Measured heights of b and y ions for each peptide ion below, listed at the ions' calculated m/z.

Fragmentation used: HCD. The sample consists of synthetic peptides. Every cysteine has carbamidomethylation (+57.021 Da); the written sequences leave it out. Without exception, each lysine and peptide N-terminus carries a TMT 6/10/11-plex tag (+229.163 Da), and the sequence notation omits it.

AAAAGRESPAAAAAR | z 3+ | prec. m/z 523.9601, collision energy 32
175.119	42	y1
246.156	3	y2
301.207	8	b1
314.182	19	y7^2
317.193	3	y3
357.698	5	y8^2
364.224	29	b6^2
372.244	6	b2
388.230	7	y4
428.746	15	b7^2
443.282	12	b3
459.267	11	y5
472.262	17	b8^2
500.270	4	y10^2
528.781	3	y11^2
530.305	10	y6
556.307	15	b10^2
564.299	5	y12^2
571.340	8	b5
591.825	31	b11^2
599.818	7	y13^2
627.357	100	y7
635.337	18	y14^2
662.862	68	b13^2
698.381	59	b14^2
714.389	22	y8
843.432	25	y9

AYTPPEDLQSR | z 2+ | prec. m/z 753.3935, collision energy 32
175.119	21	y1
262.151	5	y2
301.207	51	b1
390.210	3	y3
422.712	2	y7^2
464.271	55	b2
471.238	8	y8^2
503.294	96	y4
565.318	99	b3
618.321	22	y5
662.371	1	b4
747.363	2	y6
844.416	11	y7
888.466	14	b6
941.469	100	y8
1003.493	55	b7
1042.516	30	y9
1116.578	12	b8
1205.580	34	y10
1244.636	7	b9
1331.668	8	b10

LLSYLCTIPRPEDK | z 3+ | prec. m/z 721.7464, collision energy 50
343.254	100	b1
359.203	2	y4^2
376.276	65	y1
456.338	60	b2
485.780	3	y6^2
491.303	18	y2
543.370	99	b3
620.345	10	y3
706.434	66	b4
717.398	52	y4
819.518	26	b5
970.552	6	y6
979.548	11	b6
1080.596	2	b7

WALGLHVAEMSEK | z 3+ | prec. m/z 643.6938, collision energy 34
376.276	44	y1
416.250	2	b1
454.271	100	b6^2
487.287	2	b2
503.805	31	b7^2
505.318	10	y2
539.324	26	b8^2
580.303	7	y8^2
592.350	29	y3
600.371	4	b3
603.845	28	b9^2
657.392	21	b4
669.366	5	b10^2
712.882	3	b11^2
723.391	26	y4
770.476	65	b5
777.403	2	b12^2
852.433	24	y5
907.535	6	b6
923.471	54	y6
1022.539	15	y7

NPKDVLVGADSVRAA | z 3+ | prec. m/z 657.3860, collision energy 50
161.092	4	y2
317.193	6	y3
344.213	55	b1
399.766	4	b3^2
416.262	5	y4
441.266	3	b2
457.279	100	b4^2
503.294	51	y5
506.813	23	b5^2
563.355	16	b6^2
612.889	4	b7^2
618.321	3	y6
641.400	9	b8^2
676.919	1	b9^2
689.358	2	y7
734.432	4	b10^2
746.379	8	y8
827.482	2	b12^2
845.448	5	y9
913.551	4	b4
958.532	3	y10
1012.619	1	b5
1057.600	6	y11
1172.627	2	y12